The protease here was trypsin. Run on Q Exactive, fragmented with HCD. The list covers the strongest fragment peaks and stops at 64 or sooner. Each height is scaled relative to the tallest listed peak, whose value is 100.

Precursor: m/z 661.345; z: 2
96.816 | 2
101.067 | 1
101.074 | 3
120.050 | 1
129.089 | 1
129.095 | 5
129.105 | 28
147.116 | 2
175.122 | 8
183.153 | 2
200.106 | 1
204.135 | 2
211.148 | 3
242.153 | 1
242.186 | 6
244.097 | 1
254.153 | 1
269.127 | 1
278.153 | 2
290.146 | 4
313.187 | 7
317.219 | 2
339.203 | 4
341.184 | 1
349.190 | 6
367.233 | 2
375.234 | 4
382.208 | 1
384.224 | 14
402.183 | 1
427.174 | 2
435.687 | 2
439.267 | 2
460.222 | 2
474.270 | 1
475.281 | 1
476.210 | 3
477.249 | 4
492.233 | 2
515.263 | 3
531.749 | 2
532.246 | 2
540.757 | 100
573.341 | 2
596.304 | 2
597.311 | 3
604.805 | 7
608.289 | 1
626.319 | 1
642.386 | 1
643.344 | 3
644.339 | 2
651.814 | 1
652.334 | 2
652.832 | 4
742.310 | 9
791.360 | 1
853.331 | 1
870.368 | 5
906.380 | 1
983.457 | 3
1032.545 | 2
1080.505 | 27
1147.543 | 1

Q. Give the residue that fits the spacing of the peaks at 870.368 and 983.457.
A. The match is leucine or isoleucine (L/I): gap 113.089, residue mass 113.084.

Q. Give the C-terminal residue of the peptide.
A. Arginine, symbol R.

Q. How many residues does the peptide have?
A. Length: 11 residues.

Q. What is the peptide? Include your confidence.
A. LKPLQHEGEDR
Confidence in the match: 99%

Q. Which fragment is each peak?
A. 242.186 b2, 290.146 y2, 339.203 PLQ internal, 427.174 y7-NH3++, 435.687 y7++, 476.210 y4, 492.233 y8++, 531.749 y9-H2O++, 532.246 y9-NH3++, 540.757 y9++, 604.805 y10++, 652.334 p-H2O++, 652.832 p-NH3++, 742.310 y6, 870.368 y7, 983.457 y8, 1032.545 b9, 1080.505 y9

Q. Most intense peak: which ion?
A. m/z 540.757 is labelled y9++, which refers to the last 9 residues (PLQHEGEDR), charge 2+.

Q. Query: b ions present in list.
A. b2 and b9.

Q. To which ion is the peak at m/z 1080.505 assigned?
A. Ion: y9. m/z: 1080.505. Corresponds to the last 9 residues (PLQHEGEDR), charge 1+.

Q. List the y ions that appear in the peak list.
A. y2, y4, y6, y7, y8, y9 and y10.